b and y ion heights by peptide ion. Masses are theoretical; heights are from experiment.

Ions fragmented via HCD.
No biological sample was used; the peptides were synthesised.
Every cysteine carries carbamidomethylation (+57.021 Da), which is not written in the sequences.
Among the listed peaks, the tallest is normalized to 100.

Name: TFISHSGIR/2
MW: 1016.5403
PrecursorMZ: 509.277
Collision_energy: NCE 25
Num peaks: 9
249.123 90 b2+
328.677 20 y6++
362.207 20 b3+
385.219 90 y7++
432.257 20 y4+
458.754 30 y8++
569.315 30 y5+
656.347 100 y6+
769.432 80 y7+

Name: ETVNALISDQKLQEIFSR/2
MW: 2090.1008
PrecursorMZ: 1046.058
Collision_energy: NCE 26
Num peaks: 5
628.330 33 b6+
881.478 33 y15++
1148.642 67 y9+
1350.701 100 y11+
1463.785 67 y12+

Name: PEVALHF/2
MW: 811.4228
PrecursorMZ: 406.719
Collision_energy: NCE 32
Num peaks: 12
166.086 15 y1+
227.103 46 b2+
303.145 100 y2+
324.179 3 b6++
326.171 27 b3+
397.208 30 b4+
416.229 13 y3+
487.266 15 y4+
510.292 8 b5+
586.335 14 y5+
647.351 2 b6+
715.377 19 y6+

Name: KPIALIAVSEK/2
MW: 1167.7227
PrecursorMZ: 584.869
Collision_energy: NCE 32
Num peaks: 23
147.113 35 y1+
226.155 36 b2+
276.155 14 y2+
339.239 29 b3+
354.244 2 b7++
363.187 49 y3+
410.276 19 b4+
447.295 1 b9++
462.256 20 y4+
511.816 2 b10++
520.821 79 y10++
523.360 18 b5+
533.293 39 y5+
636.444 16 b6+
646.377 36 y6+
707.481 16 b7+
759.461 34 y7+
806.550 15 b8+
830.498 89 y8+
893.582 7 b9+
943.582 49 y9+
1022.624 9 b10+
1040.635 100 y10+

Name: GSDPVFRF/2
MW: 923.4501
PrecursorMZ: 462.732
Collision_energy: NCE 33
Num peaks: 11
145.061 7 b2+
166.086 1 y1+
260.088 2 b3+
322.187 9 y2+
333.192 50 y5++
357.140 2 b4+
390.706 2 y6++
469.256 46 y3+
568.324 43 y4+
665.377 100 y5+
780.404 10 y6+

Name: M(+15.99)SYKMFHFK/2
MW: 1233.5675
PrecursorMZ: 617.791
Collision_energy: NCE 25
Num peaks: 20
147.113 36 y1+
235.075 35 b2+
294.181 100 y2+
355.178 8 y5++
398.138 26 b3+
431.240 30 y3+
471.204 67 b7++
500.757 22 y7++
526.233 5 b4+
544.273 28 y8++
544.738 72 b8++
578.309 21 y4+
657.273 17 b5+
709.349 52 y5+
804.342 15 b6+
837.444 46 y6+
941.401 75 b7+
1000.507 33 y7+
1087.539 11 y8+
1088.469 23 b8+

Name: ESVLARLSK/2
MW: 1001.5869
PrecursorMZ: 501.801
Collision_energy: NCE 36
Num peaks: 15
147.113 11 y1+
217.082 17 b2+
234.145 10 y2+
316.150 5 b3+
344.229 13 y6++
347.229 5 y3+
393.763 8 y7++
437.279 8 y8++
503.330 14 y4+
574.367 76 y5+
656.373 4 b6+
687.451 100 y6+
786.520 27 y7+
856.489 6 b8+
873.552 11 y8+

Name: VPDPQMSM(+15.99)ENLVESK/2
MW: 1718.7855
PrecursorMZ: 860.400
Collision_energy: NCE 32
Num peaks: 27
147.113 11 y1+
197.128 8 b2+
234.145 47 y2+
312.155 30 b3+
363.187 35 y3+
462.256 17 y4+
537.267 5 b5+
575.340 5 y5+
668.307 12 b6+
689.383 6 y6+
704.826 100 y12++
755.339 2 b7+
762.339 5 y13++
810.866 35 y14++
818.425 7 y7+
902.375 2 b8+
965.461 6 y8+
1031.417 4 b9+
1052.493 23 y9+
1145.460 11 b10+
1183.533 18 y10+
1258.544 11 b11+
1311.592 4 y11+
1357.613 6 b12+
1408.645 20 y12+
1486.655 4 b13+
1523.672 7 y13+

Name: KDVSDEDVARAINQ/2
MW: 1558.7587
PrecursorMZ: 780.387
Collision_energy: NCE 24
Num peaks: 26
147.076 29 y1+
244.129 25 b2+
261.119 49 y2+
343.198 36 b3+
374.203 5 y3+
430.230 12 b4+
445.241 7 y4+
545.257 36 b5+
593.789 9 b11++
601.342 14 y5+
650.331 48 b12++
672.379 25 y6+
674.299 11 b6+
707.352 100 b13++
789.326 33 b7+
886.474 19 y8+
888.395 14 b8+
959.432 8 b9+
1015.517 31 y9+
1115.533 13 b10+
1130.544 19 y10+
1217.576 34 y11+
1299.654 32 b12+
1316.644 22 y12+
1413.697 6 b13+
1431.671 22 y13+

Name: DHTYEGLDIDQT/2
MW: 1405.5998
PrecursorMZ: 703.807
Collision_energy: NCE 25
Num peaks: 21
120.066 6 y1+
248.124 21 y2+
253.093 15 b2+
354.141 11 b3+
363.151 16 y3+
408.680 5 b7++
466.193 12 b8++
476.235 3 y4+
517.204 10 b4+
522.735 8 b9++
580.249 8 b10++
591.262 4 y5+
646.247 27 b5+
703.268 11 b6+
761.368 1 y7+
816.352 43 b7+
890.410 1 y8+
931.379 100 b8+
1044.463 55 b9+
1159.490 40 b10+
1287.549 5 b11+

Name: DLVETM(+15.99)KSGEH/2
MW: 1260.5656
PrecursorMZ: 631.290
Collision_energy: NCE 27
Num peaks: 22
156.077 55 y1+
229.118 100 b2+
285.119 3 y2+
328.187 39 b3+
342.141 8 y3+
403.179 8 y7++
429.173 17 y4+
457.229 13 b4+
467.700 30 y8++
517.235 99 y9++
557.268 14 y5+
558.277 7 b5+
573.777 22 y10++
704.303 15 y6+
705.312 5 b6+
805.351 45 y7+
833.407 1 b7+
920.439 4 b8+
934.393 65 y8+
977.461 2 b9+
1033.462 24 y9+
1106.503 18 b10+

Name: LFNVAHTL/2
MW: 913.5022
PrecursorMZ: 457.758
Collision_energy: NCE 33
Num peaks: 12
132.102 5 y1+
261.160 49 b2+
370.208 100 y3+
375.203 18 b3+
401.216 2 y7++
441.246 57 y4+
474.271 2 b4+
540.314 27 y5+
654.357 97 y6+
682.367 2 b6+
783.415 21 b7+
801.425 42 y7+

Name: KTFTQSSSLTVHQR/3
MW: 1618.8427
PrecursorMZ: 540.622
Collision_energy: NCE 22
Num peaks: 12
303.178 2 y2+
320.680 2 y5++
377.218 1 b3+
440.236 4 y3+
539.305 3 y4+
541.280 100 b10++
622.323 2 y11++
640.353 5 y5+
659.344 2 b12++
695.857 5 y12++
746.381 12 y13++
867.421 2 b8+

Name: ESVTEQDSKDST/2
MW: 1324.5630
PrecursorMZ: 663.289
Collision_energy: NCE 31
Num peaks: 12
120.066 26 y1+
207.098 12 y2+
217.082 37 b2+
316.150 14 b3+
417.198 13 b4+
450.219 18 y4+
537.251 44 y5+
546.241 15 b5+
652.278 54 y6+
780.337 48 y7+
909.380 58 y8+
1010.427 100 y9+